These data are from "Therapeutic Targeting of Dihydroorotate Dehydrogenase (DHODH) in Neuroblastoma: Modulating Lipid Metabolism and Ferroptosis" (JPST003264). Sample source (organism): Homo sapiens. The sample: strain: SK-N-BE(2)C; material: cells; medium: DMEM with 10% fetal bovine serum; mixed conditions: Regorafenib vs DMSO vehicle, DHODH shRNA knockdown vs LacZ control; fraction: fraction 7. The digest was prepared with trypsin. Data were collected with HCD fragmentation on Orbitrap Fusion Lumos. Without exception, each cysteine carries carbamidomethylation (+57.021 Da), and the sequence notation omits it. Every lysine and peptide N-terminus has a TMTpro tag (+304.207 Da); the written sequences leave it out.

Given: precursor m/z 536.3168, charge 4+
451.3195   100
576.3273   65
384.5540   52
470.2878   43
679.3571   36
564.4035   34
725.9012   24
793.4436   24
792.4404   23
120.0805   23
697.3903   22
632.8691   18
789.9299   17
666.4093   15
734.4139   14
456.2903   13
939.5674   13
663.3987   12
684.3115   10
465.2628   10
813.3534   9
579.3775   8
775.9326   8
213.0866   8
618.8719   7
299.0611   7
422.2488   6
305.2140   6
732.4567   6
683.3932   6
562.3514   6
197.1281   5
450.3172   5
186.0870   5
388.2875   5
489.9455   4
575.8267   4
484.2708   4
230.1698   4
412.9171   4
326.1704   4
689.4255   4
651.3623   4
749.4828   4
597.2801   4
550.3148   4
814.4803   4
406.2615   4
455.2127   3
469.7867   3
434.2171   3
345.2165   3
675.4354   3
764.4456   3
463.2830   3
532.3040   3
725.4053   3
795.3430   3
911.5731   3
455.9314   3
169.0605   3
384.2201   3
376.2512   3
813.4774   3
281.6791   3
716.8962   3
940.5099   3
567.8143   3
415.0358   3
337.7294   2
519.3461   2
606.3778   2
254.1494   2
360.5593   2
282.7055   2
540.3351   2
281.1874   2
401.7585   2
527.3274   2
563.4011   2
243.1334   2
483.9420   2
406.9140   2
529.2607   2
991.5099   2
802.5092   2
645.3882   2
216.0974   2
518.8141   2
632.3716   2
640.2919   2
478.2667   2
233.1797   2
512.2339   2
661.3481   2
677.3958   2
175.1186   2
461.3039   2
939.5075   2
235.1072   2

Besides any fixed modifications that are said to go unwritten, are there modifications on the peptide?
Negative.

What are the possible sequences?
LRDLHPDLEGQLK
Probability correct: 0.99
Next best: -

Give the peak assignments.
y1 = 451.32, b7^2 = 576.33, b7^3 = 384.55, b5^2 = 470.29, y2 = 564.40, b10^2 = 725.90, b9^2 = 697.39, b8^2 = 632.87, b11^2 = 789.93, b5 = 939.57, b9^3 = 465.26, y11-18^2 = 775.93, internal PD = 213.09, b8^3 = 422.25, cleaved tag = 305.21, y4-17 = 732.46, internal GQ = 186.09, b10^3 = 484.27, internal PDL = 326.17, b3 = 689.43, y4 = 749.48, internal PDLE = 455.21, b3^2 = 345.22, y3-17 = 675.44, a5 = 911.57, b10-18^2 = 716.90, b7-17^2 = 567.81, y2^2 = 282.71, b4^2 = 401.76, internal LE = 243.13, b4 = 802.51, b6^2 = 518.81, internal PDLEGQ = 640.29, internal PDLEG = 512.23